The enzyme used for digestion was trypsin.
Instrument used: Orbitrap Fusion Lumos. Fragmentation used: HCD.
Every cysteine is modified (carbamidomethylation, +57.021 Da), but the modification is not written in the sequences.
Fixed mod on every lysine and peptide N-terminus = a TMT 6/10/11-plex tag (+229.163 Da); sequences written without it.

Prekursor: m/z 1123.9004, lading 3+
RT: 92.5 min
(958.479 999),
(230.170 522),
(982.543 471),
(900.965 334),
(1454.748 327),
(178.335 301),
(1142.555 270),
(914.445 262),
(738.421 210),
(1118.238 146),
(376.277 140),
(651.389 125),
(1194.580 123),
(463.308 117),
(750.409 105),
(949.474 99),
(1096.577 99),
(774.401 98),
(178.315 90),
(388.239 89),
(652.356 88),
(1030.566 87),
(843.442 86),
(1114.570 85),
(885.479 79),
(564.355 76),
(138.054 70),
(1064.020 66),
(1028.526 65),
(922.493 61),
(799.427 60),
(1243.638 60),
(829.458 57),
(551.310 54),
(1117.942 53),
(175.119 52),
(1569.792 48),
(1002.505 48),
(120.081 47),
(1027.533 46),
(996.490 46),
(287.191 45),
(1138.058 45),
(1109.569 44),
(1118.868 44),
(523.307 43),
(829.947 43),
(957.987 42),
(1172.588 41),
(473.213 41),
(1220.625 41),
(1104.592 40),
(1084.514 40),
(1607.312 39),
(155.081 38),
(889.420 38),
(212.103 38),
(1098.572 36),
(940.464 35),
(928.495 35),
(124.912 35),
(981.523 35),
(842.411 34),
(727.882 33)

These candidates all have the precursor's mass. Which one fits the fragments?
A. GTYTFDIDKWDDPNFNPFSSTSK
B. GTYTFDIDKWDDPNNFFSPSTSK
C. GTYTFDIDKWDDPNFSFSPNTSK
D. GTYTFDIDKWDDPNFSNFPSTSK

Answer A: GTYTFDIDKWDDPNFNPFSSTSK.

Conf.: confident
Annotation: 120.081 imm(F), 212.103 int PN, 230.170 intact tag, 287.191 b1, 376.277 y1, 388.239 b2, 463.308 y2, 473.213 int PNFN, 523.307 a3, 551.310 b3, 564.355 y3, 651.389 y4, 652.356 b4, 727.882 y11^2+, 738.421 y5, 750.409 b9^2+, 774.401 int DKWD, 799.427 b5, 843.442 b10^2+, 885.479 y6, 900.965 b11^2+, 914.445 b6, 940.464 y20^3+, 949.474 b12-H2O^2+, 958.479 b12^2+, 982.543 y7, 1027.533 b7, 1064.020 b14^2+, 1096.577 y8, 1114.570 y15^2+, 1118.238 p-NH3^3+, 1142.555 b8, 1194.580 b16^2+, 1243.638 y9, 1454.748 y11, 1569.792 y12